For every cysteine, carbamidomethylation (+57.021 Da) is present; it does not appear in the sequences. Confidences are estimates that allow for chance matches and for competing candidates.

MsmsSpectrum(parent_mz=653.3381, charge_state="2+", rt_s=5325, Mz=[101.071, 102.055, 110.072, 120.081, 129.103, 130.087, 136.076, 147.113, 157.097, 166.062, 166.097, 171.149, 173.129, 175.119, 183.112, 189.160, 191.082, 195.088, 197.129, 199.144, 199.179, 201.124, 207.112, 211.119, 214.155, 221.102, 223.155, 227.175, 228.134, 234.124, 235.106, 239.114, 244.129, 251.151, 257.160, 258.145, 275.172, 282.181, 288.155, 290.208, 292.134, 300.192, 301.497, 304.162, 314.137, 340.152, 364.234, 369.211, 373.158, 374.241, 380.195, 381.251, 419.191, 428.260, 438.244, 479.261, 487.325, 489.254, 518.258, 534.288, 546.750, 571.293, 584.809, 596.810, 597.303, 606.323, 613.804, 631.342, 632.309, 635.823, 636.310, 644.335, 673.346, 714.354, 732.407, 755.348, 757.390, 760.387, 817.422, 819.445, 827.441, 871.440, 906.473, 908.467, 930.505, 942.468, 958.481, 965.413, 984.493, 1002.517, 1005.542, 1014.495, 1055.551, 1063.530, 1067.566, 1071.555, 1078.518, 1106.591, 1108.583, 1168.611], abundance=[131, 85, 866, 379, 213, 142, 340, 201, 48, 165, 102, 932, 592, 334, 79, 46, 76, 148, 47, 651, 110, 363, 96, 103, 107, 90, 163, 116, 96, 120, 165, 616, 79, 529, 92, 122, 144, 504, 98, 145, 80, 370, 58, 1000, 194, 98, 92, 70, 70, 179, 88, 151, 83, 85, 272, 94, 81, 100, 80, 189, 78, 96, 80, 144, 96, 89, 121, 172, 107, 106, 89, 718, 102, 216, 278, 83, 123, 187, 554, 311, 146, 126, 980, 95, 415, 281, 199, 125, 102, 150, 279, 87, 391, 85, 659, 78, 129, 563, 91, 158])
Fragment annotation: 175.119 y1 +R, 304.162 y2 +E, 419.191 y3 +D, 518.258 y4 +V, 631.342 y5 +L, 817.422 y6 +W, 930.505 y7 +L, 1067.566 y8 +H, 534.288 y8++, 1168.611 y9 +T, 584.809 y9++, 239.114 b2 +HT, 489.254 b4 +HL, 1002.517 b8, 221.102 b2-H2O, 211.119 a2, 644.335 parent-H2O++, 102.055 Imm-E, 110.072 Imm-H
Plausible peptides:
1) HTHLWLVDER | 0.99
Elemental formula: C59H88N18O16 | Error: -0.7 ppm | Matched intensity: 30% | Backbone bonds with an ion: 9 of 9 | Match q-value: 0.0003 | Neutral mass: 1304.662 Da
Likely interfering peptide: VVTVSSGGMLVQK [z=2] - 147.113 y1, 199.144 b2, 275.172 y2, 300.192 b3, 374.241 y3, 487.325 y4, 732.407 y7, 819.445 y8, 906.473 y9, 1005.542 y10, 1106.591 y11

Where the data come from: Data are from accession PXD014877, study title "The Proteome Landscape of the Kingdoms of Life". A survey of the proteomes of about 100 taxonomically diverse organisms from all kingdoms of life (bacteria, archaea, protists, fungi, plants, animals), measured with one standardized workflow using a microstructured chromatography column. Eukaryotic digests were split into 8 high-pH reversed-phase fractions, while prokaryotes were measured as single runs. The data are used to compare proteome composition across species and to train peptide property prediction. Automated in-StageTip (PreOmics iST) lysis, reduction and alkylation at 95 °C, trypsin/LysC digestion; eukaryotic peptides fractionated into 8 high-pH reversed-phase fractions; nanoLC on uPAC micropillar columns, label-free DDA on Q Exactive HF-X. Experimental condition: organism: Gallus gallus; fraction: high-pH fraction 7. Proteins were proteolysed with trypsin. Fragmentation: HCD.